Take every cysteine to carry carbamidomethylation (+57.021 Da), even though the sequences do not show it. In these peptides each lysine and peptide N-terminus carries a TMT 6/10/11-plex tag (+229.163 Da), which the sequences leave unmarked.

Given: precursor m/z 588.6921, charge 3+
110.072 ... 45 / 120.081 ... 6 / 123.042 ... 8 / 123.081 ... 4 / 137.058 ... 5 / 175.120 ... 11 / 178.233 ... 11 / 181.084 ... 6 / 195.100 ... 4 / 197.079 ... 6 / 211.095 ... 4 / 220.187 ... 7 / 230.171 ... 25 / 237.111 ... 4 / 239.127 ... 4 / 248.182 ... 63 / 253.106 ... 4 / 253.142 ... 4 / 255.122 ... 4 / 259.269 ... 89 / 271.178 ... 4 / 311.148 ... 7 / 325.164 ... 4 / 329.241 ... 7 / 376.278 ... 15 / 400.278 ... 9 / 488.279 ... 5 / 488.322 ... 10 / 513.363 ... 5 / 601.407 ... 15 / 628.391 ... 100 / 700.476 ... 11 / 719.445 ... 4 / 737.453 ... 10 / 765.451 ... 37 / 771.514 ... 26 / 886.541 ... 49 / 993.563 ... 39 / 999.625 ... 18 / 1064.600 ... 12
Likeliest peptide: VALDHLDAVISLIR
Confidence: very high, 99%
Not ruled out: none found
Elemental formula: C77[13C]4H139N20[15N]O22 | Explained intensity: 62% | Neutral mass: 1763.054 Da
Peak annotations:
y1 175.12
y4 488.32
y5 601.41
y6 700.48
y7 771.51
y8 886.54
y9 999.63
b1 329.24
b2 400.28
b3 513.36
b4 628.39
b5 765.45
b7 993.56
b8 1064.60
y2-17 271.18
b7-18^2 488.28
a5 737.45
imm(H) 110.07
cleaved tag 230.17

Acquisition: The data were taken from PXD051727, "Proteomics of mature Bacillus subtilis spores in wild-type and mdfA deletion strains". Taxon: Bacillus subtilis PY79. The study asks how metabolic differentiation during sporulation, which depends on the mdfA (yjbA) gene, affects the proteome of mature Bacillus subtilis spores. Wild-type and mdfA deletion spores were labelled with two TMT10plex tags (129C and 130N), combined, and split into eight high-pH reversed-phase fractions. The sample: strain: PY79; material: mature spores; extract: high pH reversed-phase peptide fraction; fraction: 8. Digestion protease: trypsin. Analysis was carried out on Orbitrap Fusion.